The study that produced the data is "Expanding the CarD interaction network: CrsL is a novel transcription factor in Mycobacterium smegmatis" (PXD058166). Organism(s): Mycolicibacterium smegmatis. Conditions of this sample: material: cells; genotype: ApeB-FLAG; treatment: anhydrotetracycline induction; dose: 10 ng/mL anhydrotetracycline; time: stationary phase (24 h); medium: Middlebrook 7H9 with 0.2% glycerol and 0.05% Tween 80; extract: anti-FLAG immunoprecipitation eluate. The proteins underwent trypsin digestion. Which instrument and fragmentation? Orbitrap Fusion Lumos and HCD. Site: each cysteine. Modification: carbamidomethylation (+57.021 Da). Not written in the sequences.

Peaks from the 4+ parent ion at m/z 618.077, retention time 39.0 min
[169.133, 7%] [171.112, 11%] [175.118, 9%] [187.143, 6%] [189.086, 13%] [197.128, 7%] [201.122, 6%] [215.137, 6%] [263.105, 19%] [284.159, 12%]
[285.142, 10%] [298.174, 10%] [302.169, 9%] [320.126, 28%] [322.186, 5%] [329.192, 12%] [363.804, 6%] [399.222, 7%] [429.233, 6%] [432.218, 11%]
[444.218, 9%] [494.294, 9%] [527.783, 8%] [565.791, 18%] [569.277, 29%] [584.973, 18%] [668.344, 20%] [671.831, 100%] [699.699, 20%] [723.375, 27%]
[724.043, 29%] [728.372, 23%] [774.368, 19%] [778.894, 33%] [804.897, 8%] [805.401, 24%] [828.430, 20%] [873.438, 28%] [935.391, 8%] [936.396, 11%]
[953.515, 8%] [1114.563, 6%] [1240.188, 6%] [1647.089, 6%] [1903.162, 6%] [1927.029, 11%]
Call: TSLALGRPFSAGAADTATIVHGAER, 0.90
Mods: none
Chemical formula: C106H173N33O35
Calculated monoisotopic mass: 2468.2772 Da
Share of listed intensity explained: 25%
Neutral mass: 2468.279 Da
Order taken from the database: T1-S2, L5-D15, A17-I19, G22-E24
Annotation: y(1)+ = 175.118 | b(2)+ = 189.086 | b(3)-H2O+ = 284.159 | y(5)++ = 285.142 | b(3)+ = 302.169 | y(4)+ = 432.218 | y(10)++ = 527.783 | y(5)+ = 569.277 | y(6)+ = 668.344 | y(21)+++ = 699.699 | y(22)+++ = 723.375 | y(9)+ = 953.515